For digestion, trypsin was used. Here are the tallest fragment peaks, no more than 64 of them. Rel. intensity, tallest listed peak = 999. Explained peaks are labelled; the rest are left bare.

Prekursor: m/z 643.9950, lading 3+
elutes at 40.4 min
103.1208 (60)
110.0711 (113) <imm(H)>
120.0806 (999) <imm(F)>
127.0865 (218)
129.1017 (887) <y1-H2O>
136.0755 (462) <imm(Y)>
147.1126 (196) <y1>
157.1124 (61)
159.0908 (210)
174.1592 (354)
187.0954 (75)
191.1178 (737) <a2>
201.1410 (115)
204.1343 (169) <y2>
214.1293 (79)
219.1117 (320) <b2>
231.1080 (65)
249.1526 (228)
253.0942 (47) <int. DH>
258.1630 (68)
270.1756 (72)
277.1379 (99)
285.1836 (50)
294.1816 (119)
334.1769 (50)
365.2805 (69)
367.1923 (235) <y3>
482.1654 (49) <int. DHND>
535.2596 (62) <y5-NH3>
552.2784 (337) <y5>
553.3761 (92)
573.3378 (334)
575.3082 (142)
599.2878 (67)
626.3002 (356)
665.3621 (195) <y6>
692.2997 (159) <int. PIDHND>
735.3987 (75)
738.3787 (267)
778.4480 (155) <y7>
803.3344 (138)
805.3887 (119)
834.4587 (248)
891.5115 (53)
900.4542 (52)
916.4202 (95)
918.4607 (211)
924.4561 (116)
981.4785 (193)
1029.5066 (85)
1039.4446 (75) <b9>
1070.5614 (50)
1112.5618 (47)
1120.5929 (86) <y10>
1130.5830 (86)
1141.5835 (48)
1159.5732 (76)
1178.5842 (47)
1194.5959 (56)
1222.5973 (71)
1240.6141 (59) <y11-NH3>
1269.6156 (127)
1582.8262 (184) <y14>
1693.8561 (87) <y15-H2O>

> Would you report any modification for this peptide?
The answer is no.

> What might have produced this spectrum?
AFEPIDHNDILIGQYGK (prob. 99%)

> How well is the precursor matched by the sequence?
Theoretical m/z = 643.9950, thus error = 0.0 ppm.

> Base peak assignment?
Peak m/z 120.0806 -> imm(F): the immonium ion of phenylalanine.

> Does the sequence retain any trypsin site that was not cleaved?
It has none.

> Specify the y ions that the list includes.
y1, y2, y3, y5, y6, y7, y10 and y14.